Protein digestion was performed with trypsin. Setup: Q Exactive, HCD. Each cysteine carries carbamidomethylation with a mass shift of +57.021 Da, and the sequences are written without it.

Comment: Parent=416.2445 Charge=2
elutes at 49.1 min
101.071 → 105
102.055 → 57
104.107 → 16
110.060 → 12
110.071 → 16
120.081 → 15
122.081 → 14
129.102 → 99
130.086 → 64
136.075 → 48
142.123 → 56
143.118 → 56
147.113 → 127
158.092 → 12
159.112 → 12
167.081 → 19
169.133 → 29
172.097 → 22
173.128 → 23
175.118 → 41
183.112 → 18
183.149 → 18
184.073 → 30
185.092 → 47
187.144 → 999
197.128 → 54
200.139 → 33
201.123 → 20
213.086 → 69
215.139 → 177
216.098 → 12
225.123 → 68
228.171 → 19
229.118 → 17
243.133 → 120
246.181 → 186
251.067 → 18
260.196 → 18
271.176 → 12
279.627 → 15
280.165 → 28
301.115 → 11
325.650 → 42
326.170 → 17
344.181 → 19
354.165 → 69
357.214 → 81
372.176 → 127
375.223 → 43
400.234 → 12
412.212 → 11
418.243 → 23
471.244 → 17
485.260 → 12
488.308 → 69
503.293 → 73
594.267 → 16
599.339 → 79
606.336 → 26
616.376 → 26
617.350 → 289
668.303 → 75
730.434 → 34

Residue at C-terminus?
Lysine, K.

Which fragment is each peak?
147.11: y1 +K, 246.18: y2 +V, 375.22: y3 +E, 488.31: y4 +L, 617.35: y5 +E, 730.43: y6 +I, 215.14: b2 +TI, 344.18: b3 +E, 129.10: y1-18, 130.09: y1-17, 228.17: y2-18, 357.21: y3-18, 599.34: y5-18, 197.13: b2-18, 326.17: b3-18, 187.14: a2, 201.12: int(EV-28), 225.12: int(IE-18), 229.12: int(EV), 243.13: int(IE), 354.17: int(ELE-18), 372.18: int(ELE), 471.24: int(ELEV), 485.26: int(IELE), 102.06: Imm-E

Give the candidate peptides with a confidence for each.
* TIELEVK (prob. 0.99)

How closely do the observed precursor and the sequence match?
The calculated m/z comes out at 416.2447, for an error of -0.6 ppm.

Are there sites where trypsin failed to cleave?
Count: 0.

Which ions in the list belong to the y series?
y1, y2, y3, y4, y5 and y6.

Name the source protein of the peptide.
Uncharacterized protein (D9Q98_009591, A0A9D4TFG6), residues 53 to 59.